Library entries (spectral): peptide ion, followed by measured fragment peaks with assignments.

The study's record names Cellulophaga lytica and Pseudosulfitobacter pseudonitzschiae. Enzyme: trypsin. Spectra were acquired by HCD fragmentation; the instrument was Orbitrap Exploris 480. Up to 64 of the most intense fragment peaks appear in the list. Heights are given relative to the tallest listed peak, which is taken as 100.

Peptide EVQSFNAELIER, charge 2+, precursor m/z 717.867
BEGIN PEAKS
101.071 ... 31 <imm. Q>
102.055 ... 4 <a1>
110.072 ... 4
120.081 ... 14 <imm. F>
129.066 ... 4
129.102 ... 28
130.087 ... 7
136.076 ... 31
147.113 ... 9
175.120 ... 14 <y1>
183.113 ... 16
183.150 ... 4
198.087 ... 8 <QS-H2O internal>
199.072 ... 5
201.124 ... 38 <a2>
211.108 ... 15 <b2-H2O>
211.145 ... 4
216.098 ... 10 <QS internal>
228.135 ... 8 <VQ internal>
229.118 ... 9 <b2>
233.129 ... 5
244.094 ... 4
244.166 ... 4
249.160 ... 18
275.208 ... 6
277.155 ... 5
304.162 ... 17 <y2>
339.166 ... 25 <b3-H2O>
357.177 ... 11 <b3>
389.183 ... 5
408.188 ... 18
417.246 ... 17 <y3>
426.199 ... 12 <b4-H2O>
523.293 ... 4
530.330 ... 26 <y4>
531.223 ... 8
555.256 ... 5
585.800 ... 4
586.294 ... 5
594.805 ... 37 <y10-H2O 2+>
659.374 ... 28 <y5>
669.369 ... 5
700.359 ... 5
709.373 ... 5
730.411 ... 36 <y6>
758.351 ... 4 <b7-H2O>
789.460 ... 4
827.429 ... 9 <y7-NH3>
836.394 ... 4
844.454 ... 69 <y7>
855.422 ... 6
947.538 ... 6
974.486 ... 5
984.539 ... 4
984.885 ... 5
991.522 ... 50 <y8>
1045.495 ... 4
1060.547 ... 4 <y9-H2O>
1061.529 ... 6 <y9-NH3>
1078.554 ... 100 <y9>
1160.584 ... 5
1189.588 ... 14 <y10-NH3>
1190.623 ... 4
1206.612 ... 35 <y10>
END PEAKS
P(correct): 0.99

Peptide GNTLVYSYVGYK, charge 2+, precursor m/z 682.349
BEGIN PEAKS
120.081 ... 9
127.050 ... 5
129.102 ... 23 <y1-H2O>
130.086 ... 6 <y1-NH3>
136.075 ... 8 <imm. Y>
147.113 ... 13 <y1>
155.045 ... 5 <b2-NH3>
169.134 ... 3
172.072 ... 18 <b2>
173.093 ... 3
185.166 ... 3
187.144 ... 10 <TL-CO internal>
197.128 ... 5 <TL-H2O internal>
215.139 ... 8 <TL internal>
227.115 ... 7
242.187 ... 3
245.124 ... 5 <a3>
255.109 ... 31 <b3-H2O>
260.198 ... 3
268.164 ... 4
273.120 ... 38 <b3>
310.177 ... 6 <y2>
323.172 ... 6
340.198 ... 11
341.182 ... 9
350.178 ... 5
351.170 ... 3
358.210 ... 6 <a4>
367.198 ... 27 <y3>
368.194 ... 20 <b4-H2O>
369.179 ... 5 <b4-NH3>
386.203 ... 11 <b4>
396.155 ... 4 <YSY-H2O internal>
414.167 ... 3 <YSY internal>
422.242 ... 3
440.253 ... 5
457.277 ... 3 <a5>
464.287 ... 3
466.267 ... 13 <y4>
468.246 ... 3 <b5-NH3>
485.277 ... 4 <b5>
513.237 ... 3 <VYSY internal>
539.792 ... 10
552.247 ... 3
570.255 ... 3
577.369 ... 3
587.814 ... 5 <y10-H2O 2+>
596.334 ... 6
629.329 ... 11 <y5>
646.863 ... 3
673.373 ... 7
716.362 ... 28 <y6>
787.384 ... 3
821.439 ... 7
879.426 ... 100 <y7>
932.464 ... 4
950.484 ... 16
957.490 ... 5
978.494 ... 79 <y8>
1078.579 ... 9
1091.579 ... 22 <y9>
1104.543 ... 4
1191.666 ... 3
1192.633 ... 8 <y10>
END PEAKS
P(correct): 0.99